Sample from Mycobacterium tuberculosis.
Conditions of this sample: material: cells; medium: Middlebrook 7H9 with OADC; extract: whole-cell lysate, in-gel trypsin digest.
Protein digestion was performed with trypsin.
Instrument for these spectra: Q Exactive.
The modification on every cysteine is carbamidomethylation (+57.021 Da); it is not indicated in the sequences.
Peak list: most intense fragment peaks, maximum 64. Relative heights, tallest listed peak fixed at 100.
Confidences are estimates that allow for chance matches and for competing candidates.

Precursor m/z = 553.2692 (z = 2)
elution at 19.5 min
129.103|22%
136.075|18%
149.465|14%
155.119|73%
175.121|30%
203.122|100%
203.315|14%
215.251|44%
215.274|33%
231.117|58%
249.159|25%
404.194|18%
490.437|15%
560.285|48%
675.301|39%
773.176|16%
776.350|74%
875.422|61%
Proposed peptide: VMVTDGVNDR
How sure: 0.99
Molecular formula: C44H76N14O17S | Precursor error: +0.4 ppm | Intensity explained: 61% | Cleavages seen: 6 of 9
Peak identities: y1 at 175.12, a2 at 203.12, b2 at 231.12, y3 at 404.19, y5 at 560.29, y6 at 675.30, y7 at 776.35, y8 at 875.42